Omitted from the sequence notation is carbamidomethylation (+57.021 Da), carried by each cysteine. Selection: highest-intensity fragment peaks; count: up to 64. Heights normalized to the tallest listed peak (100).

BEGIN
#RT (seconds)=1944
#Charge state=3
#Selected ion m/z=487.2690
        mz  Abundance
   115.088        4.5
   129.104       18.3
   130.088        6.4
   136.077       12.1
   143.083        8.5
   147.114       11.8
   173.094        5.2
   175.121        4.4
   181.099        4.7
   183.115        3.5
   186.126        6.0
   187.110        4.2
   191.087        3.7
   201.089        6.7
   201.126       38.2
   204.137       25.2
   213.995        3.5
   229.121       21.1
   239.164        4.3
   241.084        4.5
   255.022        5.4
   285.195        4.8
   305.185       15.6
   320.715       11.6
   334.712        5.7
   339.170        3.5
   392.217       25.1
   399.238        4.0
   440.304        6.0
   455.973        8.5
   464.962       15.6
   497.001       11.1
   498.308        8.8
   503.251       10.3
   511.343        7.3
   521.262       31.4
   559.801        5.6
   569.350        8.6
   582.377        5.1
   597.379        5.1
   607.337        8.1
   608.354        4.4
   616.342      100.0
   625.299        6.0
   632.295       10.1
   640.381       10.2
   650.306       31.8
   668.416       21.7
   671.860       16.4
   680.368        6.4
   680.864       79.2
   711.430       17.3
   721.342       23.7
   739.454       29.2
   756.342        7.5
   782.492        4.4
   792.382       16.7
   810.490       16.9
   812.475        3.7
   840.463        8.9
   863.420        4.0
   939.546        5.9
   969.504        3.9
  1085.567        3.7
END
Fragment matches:
m/z 650.306: y6
m/z 521.262: y5
m/z 204.137: y2
m/z 392.217: y4
m/z 721.342: y7
m/z 129.104: y1-H2O
m/z 792.382: y8
m/z 305.185: y3
m/z 147.114: y1
m/z 503.251: y5-H2O
m/z 632.295: y6-H2O
m/z 130.088: y1-NH3
m/z 186.126: y2-H2O
m/z 939.546: b9
m/z 334.712: b6++
m/z 559.801: y11++
m/z 187.110: y2-NH3
m/z 863.420: y9
Candidates:
  (+43.01)-KVARVAAAEESTGK (98%)
Chemical formula: C60H106N20O22; Calculated monoisotopic mass: 1458.7791 Da; Precursor error: +4.2 ppm; Protein's organism: Homo sapiens; Residues the ladder does not order: K1-A3, R4-V5

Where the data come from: The sample derives from Homo sapiens. The data were collected using HCD fragmentation.